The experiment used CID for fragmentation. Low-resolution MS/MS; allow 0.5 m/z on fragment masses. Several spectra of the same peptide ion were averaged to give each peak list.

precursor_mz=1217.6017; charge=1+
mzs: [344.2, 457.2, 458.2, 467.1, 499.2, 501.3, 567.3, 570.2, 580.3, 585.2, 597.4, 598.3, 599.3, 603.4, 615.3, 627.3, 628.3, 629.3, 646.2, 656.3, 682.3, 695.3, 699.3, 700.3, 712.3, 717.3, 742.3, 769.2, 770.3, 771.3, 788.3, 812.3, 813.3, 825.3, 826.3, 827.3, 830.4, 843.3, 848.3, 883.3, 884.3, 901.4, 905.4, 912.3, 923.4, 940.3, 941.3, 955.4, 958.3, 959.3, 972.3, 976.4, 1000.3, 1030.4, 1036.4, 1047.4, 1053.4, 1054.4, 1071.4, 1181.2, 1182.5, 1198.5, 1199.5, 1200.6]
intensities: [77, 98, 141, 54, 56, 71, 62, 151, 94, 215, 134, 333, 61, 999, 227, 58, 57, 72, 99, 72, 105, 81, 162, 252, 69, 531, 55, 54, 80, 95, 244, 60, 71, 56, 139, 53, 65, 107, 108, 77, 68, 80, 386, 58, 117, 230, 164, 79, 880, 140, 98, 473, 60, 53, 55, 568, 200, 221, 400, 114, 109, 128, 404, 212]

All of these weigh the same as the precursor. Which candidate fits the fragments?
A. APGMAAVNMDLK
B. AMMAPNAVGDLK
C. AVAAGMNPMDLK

(C)

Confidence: secure
Explained peaks: {"603.4": "y5", "717.3": "y6", "848.3": "y7", "905.4": "y8", "976.4": "y9", "1047.4": "y10", "615.3": "b7", "712.3": "b8", "843.3": "b9", "958.3": "b10", "1071.4": "b11", "585.2": "y5-H2O", "699.3": "y6-H2O", "700.3": "y6-NH3", "825.3": "b9-H2O", "940.3": "b10-H2O", "1053.4": "b11-H2O", "1199.5": "prec-H2O", "941.3": "b10-H2O isotope", "959.3": "b10 isotope"}